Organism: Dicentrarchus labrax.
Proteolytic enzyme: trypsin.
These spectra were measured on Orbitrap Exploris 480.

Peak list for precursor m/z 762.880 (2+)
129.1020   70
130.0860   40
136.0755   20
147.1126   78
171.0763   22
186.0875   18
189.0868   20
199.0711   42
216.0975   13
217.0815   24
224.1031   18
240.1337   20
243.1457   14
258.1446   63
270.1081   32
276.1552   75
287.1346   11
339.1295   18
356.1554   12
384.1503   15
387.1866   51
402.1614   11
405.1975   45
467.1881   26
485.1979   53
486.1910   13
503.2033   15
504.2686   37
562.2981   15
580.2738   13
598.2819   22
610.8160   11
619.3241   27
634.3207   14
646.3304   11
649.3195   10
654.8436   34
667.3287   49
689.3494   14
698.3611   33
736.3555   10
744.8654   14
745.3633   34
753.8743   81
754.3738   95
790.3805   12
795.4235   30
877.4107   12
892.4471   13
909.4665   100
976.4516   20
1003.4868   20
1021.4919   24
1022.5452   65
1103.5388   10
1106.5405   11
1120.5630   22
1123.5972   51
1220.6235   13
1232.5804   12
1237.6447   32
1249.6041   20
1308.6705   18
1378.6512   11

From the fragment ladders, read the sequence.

In neutral form, the 2+ precursor at m/z 762.880 has a mass of 1523.745 Da.

y ions, from the C-terminus, starting at water plus a proton (19.018):
y1 147.1126: +128.0948 = K
y2 276.1552: +129.0426 = E
y3 405.1975: +129.0423 = E
y4 504.2686: +99.0711 = V
y5 667.3287: +163.0601 = Y
y6 795.4235: +128.0948 = K
y7 909.4665: +114.0430 = N
y8 1022.5452: +113.0787 = L/I
y9 1123.5972: +101.0520 = T
y10 1237.6447: +114.0475 = N
y11 1308.6705: +71.0258 = A
From: last y ion; to: whole peptide (MH+); difference: 216.08 = a gap that could be D + T, or E + S

The b-ion series, read from the N-terminus, with a start of 1.007 (one proton):
b2 217.0815: +216.0742 = a gap that could be D + T, or E + S
b4 402.1614: +185.0799 = a gap that could be A + N, or G + Q
b? 1021.4919: +619.3305 = a gap, not read here
b? 1120.5630: +99.0711 = V
b? 1249.6041: +129.0411 = E
b? 1378.6512: +129.0471 = E
Subtracting water and the last b ion from MH+: 128.09 = K

Result: <216.0742>ANTLNKYVEEK, incomplete where a mass is shown. L is written for L/I.

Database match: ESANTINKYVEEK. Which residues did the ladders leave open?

ES accounts for the 216.0742 gap (calc. 216.075).
Its calculated mass is 1523.747 Da, and the precursor gives 1523.745.

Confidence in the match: secure, 99%
Fragment assignments:
- y1, 147.11
- y2, 276.16
- y3, 405.20
- y4, 504.27
- y5, 667.33
- y6, 795.42
- y7, 909.47
- y8, 1022.55
- y9, 1123.60
- y9++, 562.30
- y10, 1237.64
- y10++, 619.32
- y11, 1308.67
- y11++, 654.84
- y12++, 698.36
- b2, 217.08
- b4, 402.16
- b9, 1021.49
- b10, 1120.56
- b11, 1249.60
- b12, 1378.65
- y1-H2O, 129.10
- y1-NH3, 130.09
- y2-H2O, 258.14
- y3-H2O, 387.19
- y5-H2O, 649.32
- y7-NH3, 892.45
- y10-NH3, 1220.62
- y10-NH3++, 610.82
- y11-NH3++, 646.33
- y12-H2O++, 689.35
- b2-H2O, 199.07
- b3-H2O, 270.11
- b4-H2O, 384.15
- b5-H2O, 485.20
- b6-H2O, 598.28
- b9-H2O, 1003.49
- b10-NH3, 1103.54
- b11-NH3, 1232.58
- a2, 189.09
- parent-H2O++, 753.87
- parent-NH3++, 754.37
- internal AN, 186.09
- internal NT, 216.10
- internal NK, 243.15
- internal ANT, 287.13
- imm(Y), 136.08